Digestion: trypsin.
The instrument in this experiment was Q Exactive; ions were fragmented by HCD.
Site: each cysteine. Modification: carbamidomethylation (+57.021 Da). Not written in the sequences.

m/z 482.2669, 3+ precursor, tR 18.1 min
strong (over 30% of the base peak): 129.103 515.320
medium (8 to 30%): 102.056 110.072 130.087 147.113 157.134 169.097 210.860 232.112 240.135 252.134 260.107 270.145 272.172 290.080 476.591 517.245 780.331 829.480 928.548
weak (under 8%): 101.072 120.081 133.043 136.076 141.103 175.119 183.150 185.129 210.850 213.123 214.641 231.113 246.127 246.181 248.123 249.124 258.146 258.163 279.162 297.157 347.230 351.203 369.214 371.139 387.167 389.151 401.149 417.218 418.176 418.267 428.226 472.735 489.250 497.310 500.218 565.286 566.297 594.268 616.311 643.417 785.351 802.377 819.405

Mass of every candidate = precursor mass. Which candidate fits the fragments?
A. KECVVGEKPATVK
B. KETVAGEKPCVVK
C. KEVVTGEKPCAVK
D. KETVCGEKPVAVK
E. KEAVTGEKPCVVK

Final answer: A, KECVVGEKPATVK.

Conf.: 99%
What each peak is:
* 147.113 = y1
* 246.181 = y2
* 347.230 = y3
* 418.267 = y4
* 515.320 = y5
* 258.163 = y5^2+
* 643.417 = y6
* 829.480 = y8
* 928.548 = y9
* 258.146 = b2
* 418.176 = b3
* 517.245 = b4
* 616.311 = b5
* 802.377 = b7
* 129.103 = y1-H2O
* 130.087 = y1-NH3
* 497.310 = y5-H2O
* 240.135 = b2-H2O
* 401.149 = b3-NH3
* 500.218 = b4-NH3
* 785.351 = b7-NH3
* 489.250 = a4
* 476.591 = precursor-NH3^3+
* 252.134 = internal PAT-H2O
* 270.145 = internal PAT
* 369.214 = internal PATV
* 371.139 = internal ECV-H2O
* 389.151 = internal ECV
* 102.056 = immonium E
* 133.043 = immonium C(cam)